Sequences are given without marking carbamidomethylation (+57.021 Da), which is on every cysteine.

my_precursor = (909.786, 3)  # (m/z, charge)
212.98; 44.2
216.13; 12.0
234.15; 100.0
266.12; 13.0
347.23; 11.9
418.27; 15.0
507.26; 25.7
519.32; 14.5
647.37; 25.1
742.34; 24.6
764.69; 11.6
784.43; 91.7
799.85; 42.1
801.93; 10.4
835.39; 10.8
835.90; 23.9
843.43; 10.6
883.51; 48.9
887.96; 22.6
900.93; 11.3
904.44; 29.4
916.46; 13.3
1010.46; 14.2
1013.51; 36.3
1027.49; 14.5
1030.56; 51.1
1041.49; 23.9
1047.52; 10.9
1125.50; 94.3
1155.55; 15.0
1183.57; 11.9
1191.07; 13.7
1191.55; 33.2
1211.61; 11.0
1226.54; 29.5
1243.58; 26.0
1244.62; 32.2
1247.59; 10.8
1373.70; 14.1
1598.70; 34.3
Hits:
- SGYGFINRDDTKEDVFVHQTAISK (prob. 0.99)
Theoretical neutral mass: 2726.3300 Da
Bonds covered: 14 of 23
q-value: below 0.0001
Organism: Dreissena polymorpha
Stretches of unproven order: S1-D9, S23-K24
Peak identities:
mz,ion
234.15,y(2)
347.23,y(3)
418.27,y(4)
519.32,y(5)
647.37,y(6)
784.43,y(7)
883.51,y(8)
1030.56,y(9)
1373.70,y(12)
801.93,y(14)²⁺
1010.46,b(9)
1125.50,b(10)
1226.54,b(11)
742.34,b(13)²⁺
1598.70,b(14)
799.85,b(14)²⁺
1155.55,b(20)²⁺
1191.07,b(21)²⁺
1247.59,b(22)²⁺
216.13,y(2)-H2O
266.12,internal HQ

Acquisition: Source species: Dreissena polymorpha. The peptides result from digestion with trypsin. Acquisition was done on Q Exactive.